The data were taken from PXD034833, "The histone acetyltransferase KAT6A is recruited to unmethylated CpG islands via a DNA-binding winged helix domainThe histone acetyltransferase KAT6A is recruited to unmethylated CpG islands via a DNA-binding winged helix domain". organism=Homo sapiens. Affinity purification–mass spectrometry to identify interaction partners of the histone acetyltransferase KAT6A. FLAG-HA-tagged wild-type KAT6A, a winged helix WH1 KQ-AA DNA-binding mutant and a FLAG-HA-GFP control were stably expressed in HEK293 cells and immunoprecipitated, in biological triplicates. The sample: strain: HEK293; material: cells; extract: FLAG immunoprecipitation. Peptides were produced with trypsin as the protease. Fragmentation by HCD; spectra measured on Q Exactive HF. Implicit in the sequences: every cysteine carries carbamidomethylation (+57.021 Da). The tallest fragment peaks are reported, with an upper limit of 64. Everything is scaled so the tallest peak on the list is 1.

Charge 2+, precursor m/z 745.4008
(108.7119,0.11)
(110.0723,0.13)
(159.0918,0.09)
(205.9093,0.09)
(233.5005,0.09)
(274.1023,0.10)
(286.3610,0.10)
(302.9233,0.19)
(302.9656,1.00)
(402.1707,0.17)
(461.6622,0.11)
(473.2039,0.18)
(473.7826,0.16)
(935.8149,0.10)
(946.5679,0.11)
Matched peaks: y9 = 946.5679, y9(2+) = 473.7826, b3 = 402.1707, b4 = 473.2039
Top candidate: (+42.01)-MVEAAPPGPGPLRR, 0.60; alternatively another sequence or form, 0.40
Measured neutral mass: 1488.787 Da